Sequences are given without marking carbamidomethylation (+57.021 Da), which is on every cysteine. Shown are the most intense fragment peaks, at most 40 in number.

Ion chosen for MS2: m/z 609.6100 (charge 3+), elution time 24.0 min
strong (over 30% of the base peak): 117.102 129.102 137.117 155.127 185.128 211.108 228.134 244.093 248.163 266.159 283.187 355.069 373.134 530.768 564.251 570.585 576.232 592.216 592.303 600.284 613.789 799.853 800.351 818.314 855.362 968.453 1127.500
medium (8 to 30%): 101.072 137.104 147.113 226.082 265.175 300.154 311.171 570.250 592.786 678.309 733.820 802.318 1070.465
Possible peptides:
#1 VQNEEVGPEHDSQETK via the M+1 peak, 65%
#2 VQN[Deamidated]EEVGPEHDSQETK, 25%
Protein match: CapZ-interacting protein (RCSD1, Q6JBY9) | Protein positions: 322-337 | Precursor neutral mass: 1825.808 Da (M+1 peak)
Annotation, taking the likeliest candidate:
- 101.072: Imm-Q
- 129.102: y1-H2O
- 147.113: y1
- 211.108: b2-NH3
- 228.134: b2
- 248.163: y2
- 373.134: int NEE
- 564.251: y10 2+
- 592.303: y5
- 613.789: y11 2+
- 678.309: y12 2+
- 733.820: y13-H2O 2+
- 799.853: y14 2+
- 800.351: y14 2+ isotope
- 855.362: y15-NH3 2+
- 1070.465: y9
- 1127.500: y10

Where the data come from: In terms of species, the sample is from Homo sapiens. Sample conditions: material: formalin-fixed paraffin-embedded tumor tissue; clinical group: diffuse large B-cell lymphoma; mixed: patient tumor and super-SILAC cell line standard; extract: tryptic peptides, strong anion exchange fractionation. The peptides come from proteins digested with trypsin. Peptide fragmentation: HCD.